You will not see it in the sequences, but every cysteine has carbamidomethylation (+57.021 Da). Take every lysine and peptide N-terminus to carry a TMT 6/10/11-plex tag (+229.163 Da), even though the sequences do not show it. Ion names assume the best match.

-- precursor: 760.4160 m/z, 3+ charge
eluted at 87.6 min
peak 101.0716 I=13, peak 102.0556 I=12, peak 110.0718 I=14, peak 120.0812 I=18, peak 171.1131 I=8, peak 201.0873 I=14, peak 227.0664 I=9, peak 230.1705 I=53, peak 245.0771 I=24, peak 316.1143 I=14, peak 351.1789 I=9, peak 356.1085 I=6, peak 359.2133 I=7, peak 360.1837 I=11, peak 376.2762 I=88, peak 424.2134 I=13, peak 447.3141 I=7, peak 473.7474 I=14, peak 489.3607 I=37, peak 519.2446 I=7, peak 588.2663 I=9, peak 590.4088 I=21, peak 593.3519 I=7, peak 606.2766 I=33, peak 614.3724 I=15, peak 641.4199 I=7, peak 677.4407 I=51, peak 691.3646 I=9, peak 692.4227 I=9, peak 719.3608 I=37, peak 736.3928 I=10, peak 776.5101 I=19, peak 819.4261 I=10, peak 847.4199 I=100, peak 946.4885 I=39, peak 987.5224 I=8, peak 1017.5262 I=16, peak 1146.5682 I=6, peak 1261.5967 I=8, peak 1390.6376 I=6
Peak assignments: 376.28 y(1) +K; 489.36 y(2) +L; 590.41 y(3) +T; 677.44 y(4) +S; 776.51 y(5) +V; 359.21 b(1) +E; 519.24 b(2) +C; 606.28 b(3) +S; 719.36 b(4) +L; 847.42 b(5) +Q; 946.49 b(6) +V; 1017.53 b(7) +A; 1146.57 b(8) +E; 1261.60 b(9) +D; 1390.64 b(10) +E; 588.27 b(3)-H2O; 691.36 a(4); 819.43 a(5); 171.11 internal VA; 201.09 internal AE; 227.07 internal ED-H2O; 245.08 internal ED; 316.11 internal AED; 101.07 imm Q; 102.06 imm E; 230.17 tag ion
Proposed sequence: ECSLQVAEDELVSTLK (99%)
Formula: C92[13C]8H169N21[15N]2O34S
Calculated monoisotopic mass: 2278.2132 Da
Precursor error: +5.7 ppm
Bond coverage: 15 of 15
Order taken from the database: none

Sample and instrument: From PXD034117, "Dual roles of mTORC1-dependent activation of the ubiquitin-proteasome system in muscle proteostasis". organism=Mus musculus. Sample details: material: skeletal muscle. The peptides come from proteins digested with trypsin. MS instrument: Q Exactive HF.